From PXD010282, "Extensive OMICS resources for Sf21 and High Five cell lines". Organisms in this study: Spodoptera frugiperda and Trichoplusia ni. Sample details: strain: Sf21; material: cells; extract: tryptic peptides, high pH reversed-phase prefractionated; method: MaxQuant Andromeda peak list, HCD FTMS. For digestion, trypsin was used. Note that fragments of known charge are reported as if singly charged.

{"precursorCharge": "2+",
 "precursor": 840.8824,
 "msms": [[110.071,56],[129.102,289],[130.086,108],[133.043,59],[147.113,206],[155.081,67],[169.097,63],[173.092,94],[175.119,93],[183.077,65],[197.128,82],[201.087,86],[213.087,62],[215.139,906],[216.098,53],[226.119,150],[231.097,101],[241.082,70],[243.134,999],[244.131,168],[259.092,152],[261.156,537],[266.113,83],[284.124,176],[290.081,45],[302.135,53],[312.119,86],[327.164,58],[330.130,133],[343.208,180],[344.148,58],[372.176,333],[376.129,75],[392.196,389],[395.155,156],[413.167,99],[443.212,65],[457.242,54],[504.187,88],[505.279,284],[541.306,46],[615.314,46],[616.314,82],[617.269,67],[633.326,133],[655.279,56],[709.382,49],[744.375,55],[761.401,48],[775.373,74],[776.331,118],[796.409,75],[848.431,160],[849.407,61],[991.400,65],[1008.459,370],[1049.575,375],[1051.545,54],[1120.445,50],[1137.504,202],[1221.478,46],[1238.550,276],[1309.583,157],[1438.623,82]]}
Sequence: LEEATEC[+57.0215]SQQLMNK, confident
Monoisotopic mass: 1679.7495 Da
Precursor error: +0.5 ppm
Intensity explained: 75%
Bond coverage: 11 of 13
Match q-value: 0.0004
Organism: Spodoptera frugiperda
Residues whose order the peaks leave open: L1-E2
Annotation:
y1-18 129.102
y1-17 130.086
imm. C(cam) 133.043
y1 147.113
internal AT-18 155.081
internal AT 173.092
internal EA-18 183.077
internal EA 201.087
internal TE-18 213.087
a2 215.139
internal SQ 216.098
internal TE 231.097
internal EE-18 241.082
b2 243.134
y2-17 244.131
internal EE 259.092
y2 261.156
internal EAT-18 284.124
internal EC[+57.0215] 290.081
internal EAT 302.135
internal EEA-18 312.119
internal EEA 330.130
b3 372.176
internal C[+57.0215]SQ 376.129
y3 392.196
b4 443.212
internal SQQL 457.242
internal C[+57.0215]SQQ 504.187
y4 505.279
y5-17 616.314
y6-17 744.375
y6 761.401
y7 848.431
y8 1008.459
y9 1137.504
y10 1238.550
y11 1309.583
y12 1438.623